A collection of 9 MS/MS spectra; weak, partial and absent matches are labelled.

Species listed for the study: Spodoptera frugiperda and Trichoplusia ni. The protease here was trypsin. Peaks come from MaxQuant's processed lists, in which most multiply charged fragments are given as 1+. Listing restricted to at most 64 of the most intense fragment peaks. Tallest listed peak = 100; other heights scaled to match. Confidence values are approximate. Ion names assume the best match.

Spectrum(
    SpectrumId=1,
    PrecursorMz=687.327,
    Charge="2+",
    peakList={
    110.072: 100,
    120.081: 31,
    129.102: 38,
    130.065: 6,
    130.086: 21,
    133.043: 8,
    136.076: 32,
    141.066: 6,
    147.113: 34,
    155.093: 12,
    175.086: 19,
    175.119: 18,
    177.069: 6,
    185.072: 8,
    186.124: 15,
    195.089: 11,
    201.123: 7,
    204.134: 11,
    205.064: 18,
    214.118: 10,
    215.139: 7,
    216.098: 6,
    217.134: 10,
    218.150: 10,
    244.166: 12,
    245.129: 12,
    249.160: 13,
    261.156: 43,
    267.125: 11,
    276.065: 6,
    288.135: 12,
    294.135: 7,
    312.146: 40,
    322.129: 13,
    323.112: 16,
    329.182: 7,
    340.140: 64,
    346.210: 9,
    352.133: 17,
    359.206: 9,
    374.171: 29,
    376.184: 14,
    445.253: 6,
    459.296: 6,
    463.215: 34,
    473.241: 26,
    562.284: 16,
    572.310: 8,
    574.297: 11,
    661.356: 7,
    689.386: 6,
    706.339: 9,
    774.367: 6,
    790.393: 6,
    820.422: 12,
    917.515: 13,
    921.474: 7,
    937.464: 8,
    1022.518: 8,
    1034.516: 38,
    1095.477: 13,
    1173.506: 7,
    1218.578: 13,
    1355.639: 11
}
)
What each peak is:
147.113	y1
218.150	y2
346.210	y3
459.296	y4
689.386	y6
820.422	y7
921.474	y8
1022.518	y9
205.064	b2
352.133	b3
129.102	y1-18
130.086	y1-17
201.123	y2-17
329.182	y3-17
141.066	b2-64
288.135	b3-64
177.069	a2
120.081	imm. F
Peptide call: M(+15.99)GFTTMTEIQAK
Match probability: 0.99
Peptide ends: one end was not made by the enzyme; Stretches of unproven order: M1-G2, T7-E8

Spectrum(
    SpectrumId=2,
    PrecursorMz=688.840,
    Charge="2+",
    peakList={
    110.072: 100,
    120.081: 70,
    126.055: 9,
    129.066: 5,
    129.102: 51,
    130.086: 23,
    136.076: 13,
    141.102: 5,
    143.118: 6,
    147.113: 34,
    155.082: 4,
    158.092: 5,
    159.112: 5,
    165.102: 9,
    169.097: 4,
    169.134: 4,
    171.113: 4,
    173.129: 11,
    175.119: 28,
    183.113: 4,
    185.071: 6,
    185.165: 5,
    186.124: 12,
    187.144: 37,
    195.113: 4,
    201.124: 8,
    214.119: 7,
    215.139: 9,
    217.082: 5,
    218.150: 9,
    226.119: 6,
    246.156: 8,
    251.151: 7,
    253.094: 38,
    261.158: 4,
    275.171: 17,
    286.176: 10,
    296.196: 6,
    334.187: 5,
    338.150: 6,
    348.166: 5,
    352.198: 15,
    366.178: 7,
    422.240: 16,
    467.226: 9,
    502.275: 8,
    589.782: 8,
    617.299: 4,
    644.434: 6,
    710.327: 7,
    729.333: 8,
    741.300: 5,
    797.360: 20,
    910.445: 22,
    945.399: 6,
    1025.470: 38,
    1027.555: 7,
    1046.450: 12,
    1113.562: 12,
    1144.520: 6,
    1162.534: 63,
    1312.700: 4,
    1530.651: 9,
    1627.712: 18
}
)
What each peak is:
147.113	y1
218.150	y2
275.171	y3
422.240	y4
710.327	y6
797.360	y7
910.445	y8
1025.470	y9
1162.534	y10
215.139	b2
352.198	b3
467.226	b4
129.102	y1-18
130.086	y1-17
201.124	y2-17
1144.520	y10-18
334.187	b3-18
187.144	a2
129.066	int GA
251.151	int LH
253.094	int HD
366.178	int LHD
110.072	imm. H
120.081	imm. F
Peptide call: TLHDLSC(+57.02)QFGAK
Match probability: 0.90
Stretches of unproven order: T1-L2, C7-Q8

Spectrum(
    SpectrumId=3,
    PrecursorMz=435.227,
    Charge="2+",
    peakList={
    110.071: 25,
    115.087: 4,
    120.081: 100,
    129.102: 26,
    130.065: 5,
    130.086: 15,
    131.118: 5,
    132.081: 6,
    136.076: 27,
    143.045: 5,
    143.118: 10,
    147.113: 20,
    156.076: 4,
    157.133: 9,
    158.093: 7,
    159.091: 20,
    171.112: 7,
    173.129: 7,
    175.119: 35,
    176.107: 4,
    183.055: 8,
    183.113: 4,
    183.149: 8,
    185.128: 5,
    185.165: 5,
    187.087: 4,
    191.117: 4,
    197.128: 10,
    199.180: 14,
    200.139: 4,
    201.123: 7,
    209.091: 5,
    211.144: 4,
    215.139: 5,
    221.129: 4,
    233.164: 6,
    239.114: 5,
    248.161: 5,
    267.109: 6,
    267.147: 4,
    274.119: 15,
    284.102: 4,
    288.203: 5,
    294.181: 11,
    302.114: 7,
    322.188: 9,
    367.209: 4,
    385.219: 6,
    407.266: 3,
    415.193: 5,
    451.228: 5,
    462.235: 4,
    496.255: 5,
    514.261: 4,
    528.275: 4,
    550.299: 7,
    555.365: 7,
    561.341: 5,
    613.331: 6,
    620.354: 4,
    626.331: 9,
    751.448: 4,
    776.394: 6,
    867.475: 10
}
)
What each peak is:
147.113	y1
294.181	y2
496.255	y4
274.119	b2
129.102	y1-18
130.086	y1-17
120.081	imm. F
Peptide call: LC(+57.02)VAMFK via the M+1 peak
Match probability: 0.65
Competing matches: something unlisted (0.35)

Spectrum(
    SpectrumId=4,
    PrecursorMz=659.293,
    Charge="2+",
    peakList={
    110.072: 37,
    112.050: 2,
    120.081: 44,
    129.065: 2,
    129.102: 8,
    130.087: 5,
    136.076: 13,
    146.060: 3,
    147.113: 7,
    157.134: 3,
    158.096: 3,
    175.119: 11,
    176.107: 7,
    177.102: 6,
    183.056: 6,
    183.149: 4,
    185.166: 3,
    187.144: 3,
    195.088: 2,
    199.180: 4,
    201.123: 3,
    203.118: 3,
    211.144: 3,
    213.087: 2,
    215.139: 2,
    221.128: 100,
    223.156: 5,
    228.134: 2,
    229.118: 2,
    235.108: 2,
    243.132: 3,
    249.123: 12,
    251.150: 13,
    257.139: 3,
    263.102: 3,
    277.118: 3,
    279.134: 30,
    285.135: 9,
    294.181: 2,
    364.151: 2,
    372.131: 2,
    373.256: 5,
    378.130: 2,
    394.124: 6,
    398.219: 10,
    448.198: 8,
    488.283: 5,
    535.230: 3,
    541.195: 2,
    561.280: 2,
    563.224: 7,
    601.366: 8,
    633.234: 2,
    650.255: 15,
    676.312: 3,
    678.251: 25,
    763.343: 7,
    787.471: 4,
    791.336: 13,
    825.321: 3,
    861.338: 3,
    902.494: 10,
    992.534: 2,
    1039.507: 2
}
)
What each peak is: no assignments
Peptide call: no reliable match

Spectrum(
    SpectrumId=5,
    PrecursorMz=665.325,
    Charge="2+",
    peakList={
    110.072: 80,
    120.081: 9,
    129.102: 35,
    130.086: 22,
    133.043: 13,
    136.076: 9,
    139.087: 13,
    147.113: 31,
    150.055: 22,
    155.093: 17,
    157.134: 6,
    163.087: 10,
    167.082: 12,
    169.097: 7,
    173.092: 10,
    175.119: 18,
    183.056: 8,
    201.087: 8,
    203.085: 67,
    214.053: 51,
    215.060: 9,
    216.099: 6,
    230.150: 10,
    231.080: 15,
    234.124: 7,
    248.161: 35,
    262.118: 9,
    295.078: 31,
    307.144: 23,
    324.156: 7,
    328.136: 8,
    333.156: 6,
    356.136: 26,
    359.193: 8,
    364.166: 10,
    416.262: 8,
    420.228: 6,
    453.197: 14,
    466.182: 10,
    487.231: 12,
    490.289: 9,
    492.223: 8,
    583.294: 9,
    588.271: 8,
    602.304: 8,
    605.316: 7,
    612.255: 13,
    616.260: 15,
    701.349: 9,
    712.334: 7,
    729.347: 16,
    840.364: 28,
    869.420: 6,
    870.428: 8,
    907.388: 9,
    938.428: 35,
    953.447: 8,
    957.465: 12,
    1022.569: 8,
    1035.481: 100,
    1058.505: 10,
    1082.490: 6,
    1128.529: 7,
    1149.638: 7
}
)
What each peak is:
147.113	y1
248.161	y2
490.289	y4
605.316	y5
356.136	b2
612.255	b4
840.364	b6
953.447	b7
1082.490	b8
129.102	y1-18
130.086	y1-17
230.150	y2-18
359.193	y3-18
466.182	b3-18
110.072	imm. H
Peptide call: HW(+31.99)QQLDLETK
Match probability: 0.45
Competing matches: HW(+31.99)QQLDIETK (0.45)
These differ only by I and L, which have the same mass.

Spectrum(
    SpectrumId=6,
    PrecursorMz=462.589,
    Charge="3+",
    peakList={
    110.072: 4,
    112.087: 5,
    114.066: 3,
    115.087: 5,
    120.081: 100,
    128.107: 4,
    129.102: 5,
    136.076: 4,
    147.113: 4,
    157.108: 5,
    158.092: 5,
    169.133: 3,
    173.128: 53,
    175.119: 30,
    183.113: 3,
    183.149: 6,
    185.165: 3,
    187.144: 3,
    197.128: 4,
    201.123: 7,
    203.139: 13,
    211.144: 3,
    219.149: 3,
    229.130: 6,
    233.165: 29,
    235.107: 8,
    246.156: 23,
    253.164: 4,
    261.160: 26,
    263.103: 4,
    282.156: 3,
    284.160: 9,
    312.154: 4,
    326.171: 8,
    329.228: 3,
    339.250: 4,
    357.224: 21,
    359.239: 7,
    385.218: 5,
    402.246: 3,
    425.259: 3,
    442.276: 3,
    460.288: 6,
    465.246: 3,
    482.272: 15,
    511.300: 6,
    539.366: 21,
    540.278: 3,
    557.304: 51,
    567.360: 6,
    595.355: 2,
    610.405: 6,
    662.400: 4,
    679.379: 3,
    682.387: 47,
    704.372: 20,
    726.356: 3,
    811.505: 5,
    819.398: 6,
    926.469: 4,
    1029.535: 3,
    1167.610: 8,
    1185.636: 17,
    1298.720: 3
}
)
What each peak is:
175.119	y1
246.156	y2
359.239	y3
460.288	y4
557.304	y5
704.372	y6
819.398	y7
1029.535	y9
1185.636	y10
1298.720	y11
201.123	b2
357.224	b3
567.360	b5
682.387	b6
926.469	b8
157.108	y1-18
158.092	y1-17
229.130	y2-17
442.276	y4-18
540.278	y5-17
183.113	b2-18
173.128	a2
329.228	a3
539.366	a5
183.149	int PL-28
211.144	int PL
235.107	int DF-28
263.103	int DF
312.154	int D(-18.01)TI
326.171	int PLD
482.272	int RPLD
112.087	imm. R-17
120.081	imm. F
Peptide call: SIRPLDFD(-18.01)TIAR
Match probability: 0.90
Stretches of unproven order: P4-L5

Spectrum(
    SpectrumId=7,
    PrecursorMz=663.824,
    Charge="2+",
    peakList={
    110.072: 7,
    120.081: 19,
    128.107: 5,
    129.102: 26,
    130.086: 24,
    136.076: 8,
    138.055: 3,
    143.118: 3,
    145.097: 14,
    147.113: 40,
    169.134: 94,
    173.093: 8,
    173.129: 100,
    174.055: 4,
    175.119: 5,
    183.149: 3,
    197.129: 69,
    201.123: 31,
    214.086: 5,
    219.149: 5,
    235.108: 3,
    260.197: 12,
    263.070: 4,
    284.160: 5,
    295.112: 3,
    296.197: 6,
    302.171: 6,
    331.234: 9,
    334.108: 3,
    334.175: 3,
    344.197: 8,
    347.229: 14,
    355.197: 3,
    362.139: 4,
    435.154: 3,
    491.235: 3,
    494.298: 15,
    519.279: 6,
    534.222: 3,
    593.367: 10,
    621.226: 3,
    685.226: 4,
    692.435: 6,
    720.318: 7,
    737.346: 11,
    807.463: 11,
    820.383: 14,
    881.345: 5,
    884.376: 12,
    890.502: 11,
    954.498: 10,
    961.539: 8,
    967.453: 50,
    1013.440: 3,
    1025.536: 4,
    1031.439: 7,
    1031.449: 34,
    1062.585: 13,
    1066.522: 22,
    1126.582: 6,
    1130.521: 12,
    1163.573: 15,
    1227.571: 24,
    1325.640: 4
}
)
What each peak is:
147.113	y1
260.197	y2
347.229	y3
519.279	y5
737.346	y6
884.376	y7
1031.449	y8
1130.521	y9
1227.571	y10
197.129	b2
296.197	b3
129.102	y1-18
130.086	y1-17
720.318	y6-17
820.383	y7-64
967.453	y8-64
1013.440	y8-18
1066.522	y9-64
1163.573	y10-64
169.134	a2
173.129	int SI-28
201.123	int SI
295.112	int FM(+15.99)
344.197	int PVF
491.235	int PVFM(+15.99)
120.081	imm. F
Peptide call: VPVFM(+15.99)W(+31.99)GDSIK
Match probability: 0.90
Protein match: SFRICE_014484 (SFRICE_014484, A0A2H1V8X3); Stretches of unproven order: G7-D8

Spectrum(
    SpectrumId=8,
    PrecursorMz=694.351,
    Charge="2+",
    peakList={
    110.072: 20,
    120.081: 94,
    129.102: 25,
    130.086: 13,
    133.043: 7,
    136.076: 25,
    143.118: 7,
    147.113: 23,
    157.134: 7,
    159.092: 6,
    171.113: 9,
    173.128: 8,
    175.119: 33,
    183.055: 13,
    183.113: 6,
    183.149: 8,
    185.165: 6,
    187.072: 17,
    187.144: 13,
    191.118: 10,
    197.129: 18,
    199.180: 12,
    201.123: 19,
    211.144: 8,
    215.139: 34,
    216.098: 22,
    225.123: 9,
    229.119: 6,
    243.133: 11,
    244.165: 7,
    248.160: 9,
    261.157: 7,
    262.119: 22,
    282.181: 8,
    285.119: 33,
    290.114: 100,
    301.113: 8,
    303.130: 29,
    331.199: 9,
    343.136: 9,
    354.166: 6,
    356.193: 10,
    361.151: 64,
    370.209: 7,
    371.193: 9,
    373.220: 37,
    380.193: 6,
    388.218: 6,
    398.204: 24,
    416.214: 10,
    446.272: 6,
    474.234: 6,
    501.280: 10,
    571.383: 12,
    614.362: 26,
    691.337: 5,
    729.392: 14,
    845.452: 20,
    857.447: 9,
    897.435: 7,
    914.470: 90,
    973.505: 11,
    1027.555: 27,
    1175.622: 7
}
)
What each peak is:
175.119	y1
373.220	y3
501.280	y4
614.362	y5
729.392	y6
857.447	y7
914.470	y8
1027.555	y9
290.114	b2
361.151	b3
474.234	b4
356.193	y3-17
897.435	y8-17
262.119	a2
143.118	int IG-28
171.113	int IG
201.123	int DI-28
229.119	int DI
301.113	int GQD
370.209	int AIGQ
120.081	imm. F
Peptide call: (+27.99)-NFAIGQDIQPTR
Match probability: 0.85
Competing matches: something unlisted (0.15)
Stretches of unproven order: N1-F2, P10-T11

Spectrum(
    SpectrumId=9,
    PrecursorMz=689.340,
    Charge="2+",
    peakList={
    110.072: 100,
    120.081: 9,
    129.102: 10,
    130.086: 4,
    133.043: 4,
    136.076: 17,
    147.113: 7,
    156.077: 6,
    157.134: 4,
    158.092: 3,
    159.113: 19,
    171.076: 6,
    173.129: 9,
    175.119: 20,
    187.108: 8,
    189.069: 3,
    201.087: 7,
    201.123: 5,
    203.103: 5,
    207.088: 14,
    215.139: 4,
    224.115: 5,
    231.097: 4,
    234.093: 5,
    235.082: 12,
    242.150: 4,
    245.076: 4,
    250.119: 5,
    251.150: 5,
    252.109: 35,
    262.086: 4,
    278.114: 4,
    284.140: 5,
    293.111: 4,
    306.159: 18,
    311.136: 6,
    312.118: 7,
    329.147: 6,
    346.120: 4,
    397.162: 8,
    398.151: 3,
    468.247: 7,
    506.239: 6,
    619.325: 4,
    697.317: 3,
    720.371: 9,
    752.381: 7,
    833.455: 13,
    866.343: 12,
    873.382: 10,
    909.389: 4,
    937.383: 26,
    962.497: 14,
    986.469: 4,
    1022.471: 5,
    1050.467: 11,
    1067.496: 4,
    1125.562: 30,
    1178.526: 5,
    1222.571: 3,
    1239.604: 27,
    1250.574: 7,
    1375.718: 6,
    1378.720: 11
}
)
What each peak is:
175.119	y1
306.159	y2
506.239	y4
619.325	y5
720.371	y6
833.455	y7
962.497	y8
1125.562	y9
1239.604	y10
252.109	b2
158.092	y1-17
1222.571	y10-17
235.082	b2-17
397.162	b3-18
398.151	b3-17
224.115	a2
201.087	int AE
215.139	int LT
250.119	int NY-28
278.114	int NY
293.111	int YE
110.072	imm. H
136.076	imm. Y
Peptide call: HNYELTIAEMR via the M+1 peak
Match probability: 0.99
Stretches of unproven order: A8-E9